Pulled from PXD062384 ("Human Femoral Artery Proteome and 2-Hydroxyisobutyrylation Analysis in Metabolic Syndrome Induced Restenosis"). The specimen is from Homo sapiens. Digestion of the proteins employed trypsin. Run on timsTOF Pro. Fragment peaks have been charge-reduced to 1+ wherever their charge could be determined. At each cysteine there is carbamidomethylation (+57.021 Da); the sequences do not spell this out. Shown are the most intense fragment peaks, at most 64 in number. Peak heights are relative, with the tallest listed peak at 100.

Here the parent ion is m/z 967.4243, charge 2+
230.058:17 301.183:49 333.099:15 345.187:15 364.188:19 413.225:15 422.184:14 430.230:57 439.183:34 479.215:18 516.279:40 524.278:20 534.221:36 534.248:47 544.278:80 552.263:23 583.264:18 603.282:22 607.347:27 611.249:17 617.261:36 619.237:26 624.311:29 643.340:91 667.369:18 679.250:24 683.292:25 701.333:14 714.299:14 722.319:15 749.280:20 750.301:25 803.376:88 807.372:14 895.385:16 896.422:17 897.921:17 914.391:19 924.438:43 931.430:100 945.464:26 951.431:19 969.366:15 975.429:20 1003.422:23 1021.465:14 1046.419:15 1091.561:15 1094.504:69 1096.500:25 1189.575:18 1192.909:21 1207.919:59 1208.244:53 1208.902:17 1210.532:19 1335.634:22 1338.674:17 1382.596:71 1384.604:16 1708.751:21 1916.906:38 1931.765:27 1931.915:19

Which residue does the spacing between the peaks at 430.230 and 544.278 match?
With a residue mass of 114.043, asparagine (N) matches the gap of 114.048.

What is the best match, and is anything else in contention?
TSSYLCQYQCVNEPGK
ID confidence: firm, 99%

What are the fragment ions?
{"y3": 301.183, "int. SYL": 364.188, "y4": 430.230, "b4": 439.183, "b5-H2O": 534.248, "y5": 544.278, "b5": 552.263, "y6": 643.340, "y11-NH3^2": 683.292, "y7": 803.376, "y8-NH3": 914.391, "y8": 931.430, "a8": 975.429, "b8": 1003.422, "y9": 1094.504, "y11": 1382.596}

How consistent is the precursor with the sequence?
Theoretical m/z 967.4246; mass error -0.3 ppm.

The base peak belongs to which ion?
The ion at m/z 931.430 is y8, corresponding to the last 8 residues (QCVNEPGK), charge 1+.